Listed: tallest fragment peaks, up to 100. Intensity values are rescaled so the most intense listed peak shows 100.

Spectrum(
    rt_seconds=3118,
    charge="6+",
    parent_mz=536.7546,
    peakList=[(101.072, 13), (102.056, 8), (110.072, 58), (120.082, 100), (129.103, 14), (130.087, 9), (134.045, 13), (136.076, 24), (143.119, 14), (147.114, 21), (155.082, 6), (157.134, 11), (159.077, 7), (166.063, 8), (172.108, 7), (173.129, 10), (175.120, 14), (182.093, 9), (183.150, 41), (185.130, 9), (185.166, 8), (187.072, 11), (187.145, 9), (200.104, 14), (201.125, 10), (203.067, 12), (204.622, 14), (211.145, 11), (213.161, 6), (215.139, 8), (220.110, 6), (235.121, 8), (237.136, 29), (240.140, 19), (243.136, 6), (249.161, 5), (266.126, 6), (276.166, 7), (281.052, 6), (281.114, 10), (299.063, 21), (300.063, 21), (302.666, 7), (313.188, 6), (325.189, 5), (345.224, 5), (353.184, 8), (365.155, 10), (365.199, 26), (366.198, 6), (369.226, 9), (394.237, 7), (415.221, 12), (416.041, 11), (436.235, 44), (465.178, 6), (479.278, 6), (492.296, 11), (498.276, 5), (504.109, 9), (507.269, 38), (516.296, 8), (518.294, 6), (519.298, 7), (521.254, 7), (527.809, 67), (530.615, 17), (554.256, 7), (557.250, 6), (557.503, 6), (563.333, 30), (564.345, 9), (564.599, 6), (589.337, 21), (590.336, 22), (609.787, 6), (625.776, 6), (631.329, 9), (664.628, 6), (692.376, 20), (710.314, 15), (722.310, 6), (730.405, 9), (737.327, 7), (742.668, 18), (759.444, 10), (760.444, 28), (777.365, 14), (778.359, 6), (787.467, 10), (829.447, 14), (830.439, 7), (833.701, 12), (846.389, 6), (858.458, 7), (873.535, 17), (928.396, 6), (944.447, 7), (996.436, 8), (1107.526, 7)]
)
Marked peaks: 175.120 = y1, 345.224 = y3, 492.296 = y4, 563.333 = y5, 692.376 = y6, 415.221 = y7^2, 1107.526 = y9, 777.365 = y13^2, 996.436 = y17^2, 664.628 = y17^3, 710.314 = y18^3, 742.668 = y19^3, 833.701 = y22^3, 237.136 = b2, 365.199 = b3, 436.235 = b4, 507.269 = b5, 302.666 = b6^2, 609.787 = y10-NH3^2, 479.278 = a5, 266.126 = int(AHG), 465.178 = int(PHDD), 101.072 = imm Q, 102.056 = imm E, 110.072 = imm H, 120.082 = imm F, 136.076 = imm Y
Match: VHQAAPLSDAPHDDAHGNFQYDHEAFLGR [0.99]
Modified residues: none; Molecular formula: C141H199N43O45; Monoisotopic mass: 3214.4605 Da; Precursor error: +7.3 ppm; Intensity explained: 40%; Protein: Reticulocalbin-3 (RCN3, Q96D15); Position in protein: 34-62; Organism: Homo sapiens
Likely co-fragmented peptide: QAIGIALETR, 2+, precursor 536.32. Ions: 200.104 = b2, 276.166 = y2, 313.188 = b3, 518.294 = y4, 589.337 = y5, 759.444 = y7

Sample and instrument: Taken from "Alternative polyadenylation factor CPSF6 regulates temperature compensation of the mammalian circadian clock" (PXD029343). Organism of origin: Homo sapiens. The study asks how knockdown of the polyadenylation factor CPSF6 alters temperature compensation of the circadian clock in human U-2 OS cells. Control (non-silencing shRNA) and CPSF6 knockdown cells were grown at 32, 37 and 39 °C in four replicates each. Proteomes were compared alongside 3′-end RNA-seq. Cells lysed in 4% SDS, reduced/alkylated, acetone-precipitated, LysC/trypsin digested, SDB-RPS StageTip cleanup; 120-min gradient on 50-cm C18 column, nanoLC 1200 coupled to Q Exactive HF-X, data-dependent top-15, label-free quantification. The protease used was trypsin. The data were collected using HCD fragmentation.